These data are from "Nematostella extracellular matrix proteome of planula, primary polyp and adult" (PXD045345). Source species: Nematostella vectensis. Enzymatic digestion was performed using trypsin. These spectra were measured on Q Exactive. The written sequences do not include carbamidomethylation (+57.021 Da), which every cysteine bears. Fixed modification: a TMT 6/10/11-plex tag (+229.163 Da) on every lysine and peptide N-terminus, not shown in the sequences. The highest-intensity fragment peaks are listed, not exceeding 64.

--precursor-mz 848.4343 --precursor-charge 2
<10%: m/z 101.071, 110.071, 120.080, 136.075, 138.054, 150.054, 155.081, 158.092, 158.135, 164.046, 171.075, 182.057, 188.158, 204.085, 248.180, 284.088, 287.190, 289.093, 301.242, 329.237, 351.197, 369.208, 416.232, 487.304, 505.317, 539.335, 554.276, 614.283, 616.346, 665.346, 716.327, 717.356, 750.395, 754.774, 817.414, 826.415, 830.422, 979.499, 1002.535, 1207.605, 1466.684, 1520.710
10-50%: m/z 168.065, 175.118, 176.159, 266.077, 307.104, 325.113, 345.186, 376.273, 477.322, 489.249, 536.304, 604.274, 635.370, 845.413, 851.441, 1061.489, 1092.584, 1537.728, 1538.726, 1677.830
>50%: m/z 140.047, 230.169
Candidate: GSDDLQTDVCK
P(correct): 99%
Calculated mass: 1694.8551 Da; Precursor error: -0.6 ppm; Bond coverage: 9 of 10; Protein's organism: Nematostella vectensis; Termini: one end was not made by the enzyme
Marked peaks: 101.07 is immonium Q | 230.17 is tag ion | 287.19 is b1+ | 376.27 is y1+ | 489.25 is b3+ | 536.30 is y2+ | 604.27 is b4+ | 635.37 is y3+ | 717.36 is b5+ | 750.40 is y4+ | 817.41 is a6+ | 845.41 is b6+ | 851.44 is y5+ | 979.50 is y6+ | 1061.49 is b8+ | 1092.58 is y7+ | 1207.61 is y8+